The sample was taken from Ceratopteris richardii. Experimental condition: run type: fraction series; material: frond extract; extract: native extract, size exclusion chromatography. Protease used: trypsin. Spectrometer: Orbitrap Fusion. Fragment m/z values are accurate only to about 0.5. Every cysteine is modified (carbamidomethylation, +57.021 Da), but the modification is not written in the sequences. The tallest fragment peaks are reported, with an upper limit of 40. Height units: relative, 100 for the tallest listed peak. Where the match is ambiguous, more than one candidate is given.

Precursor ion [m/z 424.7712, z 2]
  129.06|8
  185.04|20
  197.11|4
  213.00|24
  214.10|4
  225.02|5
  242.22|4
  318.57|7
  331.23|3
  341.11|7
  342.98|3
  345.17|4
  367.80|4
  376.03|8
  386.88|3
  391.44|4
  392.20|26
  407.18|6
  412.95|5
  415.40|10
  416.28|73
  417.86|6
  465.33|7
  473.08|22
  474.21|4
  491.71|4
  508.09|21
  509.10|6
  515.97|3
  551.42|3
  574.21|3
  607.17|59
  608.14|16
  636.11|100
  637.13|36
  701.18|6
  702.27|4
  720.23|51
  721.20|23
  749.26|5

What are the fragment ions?
225.02	b2-NH3
242.22	b2
341.11	b3
345.17	y3
415.40	parent-H2O++
508.09	y4
509.10	y4 13C
607.17	y5
608.14	y5 13C
720.23	y6
721.20	y6 13C

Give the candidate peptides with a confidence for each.
1. KLVYAVR: 0.95